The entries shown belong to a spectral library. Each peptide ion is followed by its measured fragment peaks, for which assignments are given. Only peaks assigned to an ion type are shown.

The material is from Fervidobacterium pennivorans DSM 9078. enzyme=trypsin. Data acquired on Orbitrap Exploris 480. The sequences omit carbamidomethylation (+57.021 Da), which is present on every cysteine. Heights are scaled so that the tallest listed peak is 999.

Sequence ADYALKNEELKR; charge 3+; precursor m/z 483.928
136.076 : 999 <immonium Y>
157.134 : 84 <int(AL-CO)>
159.076 : 215 <a2>
175.119 : 254 <y1>
185.128 : 31 <int(AL)>
187.071 : 181 <b2>
207.113 : 118 <int(YA-CO)>
208.652 : 38 <y3^2>
235.108 : 132 <int(YA)>
242.187 : 82 <int(LK)>
251.102 : 165 <int(DY-CO)>
279.097 : 96 <int(DY)>
303.212 : 59 <y2>
350.135 : 169 <b3>
394.719 : 31 <y6^2>
416.298 : 92 <y3>
421.907 : 88 <y10^3>
450.252 : 83 <y7-NH3^2>
458.764 : 270 <y7^2>
460.252 : 32 <y11^3>
506.792 : 29 <y8-NH3^2>
515.306 : 237 <y8^2>
542.316 : 40 <y9-NH3^2>
545.341 : 109 <y4>
550.824 : 330 <y9^2>
623.844 : 35 <y10-NH3^2>
632.355 : 228 <y10^2>
681.360 : 36 <y11-NH3^2>
689.871 : 104 <y11^2>
690.372 : 104 <y11^2 iso1>
770.418 : 28 <y6-H2O>
771.401 : 85 <y6-NH3>
788.426 : 503 <y6>
899.500 : 39 <y7-NH3>
916.519 : 231 <y7>
1029.604 : 75 <y8>
1100.644 : 34 <y9>
Confidence: 99%